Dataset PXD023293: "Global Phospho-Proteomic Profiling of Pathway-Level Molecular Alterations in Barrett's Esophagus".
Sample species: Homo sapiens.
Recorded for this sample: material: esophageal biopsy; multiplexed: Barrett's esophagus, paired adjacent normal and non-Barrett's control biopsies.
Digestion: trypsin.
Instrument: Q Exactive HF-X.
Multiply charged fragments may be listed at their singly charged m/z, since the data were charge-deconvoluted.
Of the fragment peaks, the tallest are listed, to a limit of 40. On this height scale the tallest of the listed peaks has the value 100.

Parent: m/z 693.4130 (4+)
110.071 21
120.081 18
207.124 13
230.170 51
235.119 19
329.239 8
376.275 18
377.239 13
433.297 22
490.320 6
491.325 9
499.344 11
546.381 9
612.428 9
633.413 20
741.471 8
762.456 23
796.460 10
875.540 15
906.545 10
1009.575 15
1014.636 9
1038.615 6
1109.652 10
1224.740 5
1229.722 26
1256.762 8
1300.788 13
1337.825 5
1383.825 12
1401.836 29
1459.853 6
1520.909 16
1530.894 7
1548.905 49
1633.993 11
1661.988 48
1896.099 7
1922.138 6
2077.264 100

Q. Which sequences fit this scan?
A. [TMT6plex]-VVALESDK[TMT6plex]TFIPHLESLGK[TMT6plex] 99%

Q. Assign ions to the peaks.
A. immonium H = 110.071, immonium F = 120.081, internal PH-CO = 207.124, intact tag = 230.170, internal PH = 235.119, b(1) = 329.239, y(1) = 376.275, y(2) = 433.297, b(3) = 499.344, y(3) = 546.381, b(4) = 612.428, y(4) = 633.413, b(5) = 741.471, y(5) = 762.456, y(6) = 875.540, y(8) = 1109.652, b(8) = 1300.788, b(9)-H2O = 1383.825, b(9) = 1401.836, a(10) = 1520.909, b(10)-H2O = 1530.894, b(10) = 1548.905, a(11) = 1633.993, b(11) = 1661.988, b(13) = 1896.099

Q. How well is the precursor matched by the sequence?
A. We calculate m/z 693.4135, so the error is -0.7 ppm.

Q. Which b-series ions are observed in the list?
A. b1, b3, b4, b5, b8, b9, b10, b11 and b13.

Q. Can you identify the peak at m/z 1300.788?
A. At m/z 1300.788 the ion is b(8), which denotes the first 8 residues (VVALESDK), charge 1+.

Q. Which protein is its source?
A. Dimethyladenosine transferase 2, mitochondrial (TFB2M, Q9H5Q4), residues 120 to 138.